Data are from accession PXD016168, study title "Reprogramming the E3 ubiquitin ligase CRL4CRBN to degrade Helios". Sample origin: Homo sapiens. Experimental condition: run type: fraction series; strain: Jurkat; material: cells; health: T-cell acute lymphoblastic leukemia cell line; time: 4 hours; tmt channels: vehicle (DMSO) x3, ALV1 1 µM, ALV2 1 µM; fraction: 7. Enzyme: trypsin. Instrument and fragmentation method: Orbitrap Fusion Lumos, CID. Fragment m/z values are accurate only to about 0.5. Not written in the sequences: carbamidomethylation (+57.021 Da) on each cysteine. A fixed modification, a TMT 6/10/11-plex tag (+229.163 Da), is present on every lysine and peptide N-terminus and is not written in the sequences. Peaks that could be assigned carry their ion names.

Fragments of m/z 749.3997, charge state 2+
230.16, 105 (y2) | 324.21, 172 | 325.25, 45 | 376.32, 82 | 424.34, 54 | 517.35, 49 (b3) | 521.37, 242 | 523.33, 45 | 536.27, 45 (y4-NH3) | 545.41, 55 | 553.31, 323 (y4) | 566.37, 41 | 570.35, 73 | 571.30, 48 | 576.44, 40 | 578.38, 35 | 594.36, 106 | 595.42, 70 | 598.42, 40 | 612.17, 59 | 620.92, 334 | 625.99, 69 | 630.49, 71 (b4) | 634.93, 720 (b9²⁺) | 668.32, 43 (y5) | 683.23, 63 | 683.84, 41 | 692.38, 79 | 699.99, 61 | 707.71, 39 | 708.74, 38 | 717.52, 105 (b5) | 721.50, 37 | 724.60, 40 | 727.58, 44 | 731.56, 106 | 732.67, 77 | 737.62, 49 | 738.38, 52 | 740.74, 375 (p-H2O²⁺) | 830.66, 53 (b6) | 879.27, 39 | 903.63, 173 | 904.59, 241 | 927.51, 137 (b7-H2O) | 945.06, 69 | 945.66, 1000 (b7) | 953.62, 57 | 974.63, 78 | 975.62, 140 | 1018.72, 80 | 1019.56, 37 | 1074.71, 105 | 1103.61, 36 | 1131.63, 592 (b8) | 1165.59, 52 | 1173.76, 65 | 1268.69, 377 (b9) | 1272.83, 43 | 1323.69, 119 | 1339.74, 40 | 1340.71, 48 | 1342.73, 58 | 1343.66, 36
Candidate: STVLSLDWHPN
Estimated confidence: almost certain, 99%
Modifications: only the fixed ones | Molecular formula: C65[13C]4H105N16[15N]O20 | Calculated mass: 1496.7826 Da | Precursor mass error: +1.5 ppm | Intensity explained: 51% | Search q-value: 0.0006 | Precursor neutral mass: 1496.785 Da | Stretches of unproven order: S1-V3, P10-N11